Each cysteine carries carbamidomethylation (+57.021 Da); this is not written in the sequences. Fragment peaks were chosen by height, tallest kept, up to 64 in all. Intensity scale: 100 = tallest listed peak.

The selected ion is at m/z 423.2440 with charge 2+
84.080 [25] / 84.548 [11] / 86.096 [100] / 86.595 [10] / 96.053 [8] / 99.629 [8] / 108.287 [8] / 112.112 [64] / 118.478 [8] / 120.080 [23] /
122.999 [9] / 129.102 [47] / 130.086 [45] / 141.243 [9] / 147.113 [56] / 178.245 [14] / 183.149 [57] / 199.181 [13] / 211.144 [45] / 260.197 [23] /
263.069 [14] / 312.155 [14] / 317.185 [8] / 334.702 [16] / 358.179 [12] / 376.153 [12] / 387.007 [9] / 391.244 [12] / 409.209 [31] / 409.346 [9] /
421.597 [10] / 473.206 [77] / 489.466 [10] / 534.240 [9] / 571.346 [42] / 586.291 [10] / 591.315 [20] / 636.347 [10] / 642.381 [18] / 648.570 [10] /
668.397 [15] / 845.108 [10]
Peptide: [Delta:H(2)C(2)]-IAM[Oxidation]DLLK (confidence 90%)
Precursor error: +0.7 ppm | Matched intensity: 72% | Bonds covered: 5 of 6 | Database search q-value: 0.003 | Neutral mass: 844.473 Da | Order not shown by the fragments: I1-A2
Annotated peaks:
84.08,K-NH3 immonium
86.10,L/I immonium
112.11,a1+
129.10,y1-H2O+
130.09,y1-NH3+
147.11,y1+
183.15,a2+
211.14,b2+
260.20,y2+
263.07,int. M[Oxidation]D
358.18,b3+
376.15,int. M[Oxidation]DL
391.24,parent-CH4SO++
409.21,b4-CH4SO+
473.21,b4+
571.35,y5-CH4SO+
586.29,b5+
642.38,y6-CH4SO+

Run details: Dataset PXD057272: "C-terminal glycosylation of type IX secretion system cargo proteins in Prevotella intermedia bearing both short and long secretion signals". Source species: Prevotella intermedia ATCC 25611 = DSM 20706. Conditions of this sample: strain: ATCC 25611; medium: brain-heart infusion and tryptic soy broth with hemin, vitamin K and cysteine; time: 24 h growth. Digested with trypsin. Note that the instrument was Orbitrap Fusion Lumos.